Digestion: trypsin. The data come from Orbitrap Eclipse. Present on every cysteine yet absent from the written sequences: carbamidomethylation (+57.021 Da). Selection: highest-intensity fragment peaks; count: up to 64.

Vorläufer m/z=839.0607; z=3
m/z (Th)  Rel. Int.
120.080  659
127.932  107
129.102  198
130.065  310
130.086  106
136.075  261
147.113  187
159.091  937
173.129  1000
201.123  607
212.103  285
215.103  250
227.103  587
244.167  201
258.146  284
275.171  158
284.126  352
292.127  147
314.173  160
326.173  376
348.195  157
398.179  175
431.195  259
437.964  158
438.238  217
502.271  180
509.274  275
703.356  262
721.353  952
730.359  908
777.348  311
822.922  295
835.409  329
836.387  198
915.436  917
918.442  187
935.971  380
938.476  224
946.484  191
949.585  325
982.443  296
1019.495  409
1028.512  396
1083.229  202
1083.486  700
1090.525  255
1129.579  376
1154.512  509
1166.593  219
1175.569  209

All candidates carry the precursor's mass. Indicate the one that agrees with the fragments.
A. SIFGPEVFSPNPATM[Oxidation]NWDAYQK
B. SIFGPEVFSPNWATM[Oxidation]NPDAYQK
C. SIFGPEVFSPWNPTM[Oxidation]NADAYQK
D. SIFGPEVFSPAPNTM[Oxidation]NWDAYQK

Pick B, SIFGPEVFSPNWATM[Oxidation]NPDAYQK.

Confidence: very high
Ions assigned: {"imm F": 120.080, "y1-H2O": 129.102, "y1-NH3": 130.086, "imm Y": 136.075, "y1": 147.113, "imm W": 159.091, "a2": 173.129, "b2": 201.123, "internal-PN": 212.103, "internal-PE": 227.103, "y2-NH3": 258.146, "y2": 275.171, "internal-GPE": 284.126, "internal-PEV": 326.173, "b3": 348.195, "internal-FGPE": 431.195, "y3": 438.238, "b5": 502.271, "y4": 509.274, "y6": 721.353, "y7": 835.409, "y8-CH4SO": 918.442, "b9-H2O": 946.484, "y8": 982.443, "y9": 1083.486, "y10-CH4SO": 1090.525, "y10": 1154.512, "b11": 1175.569}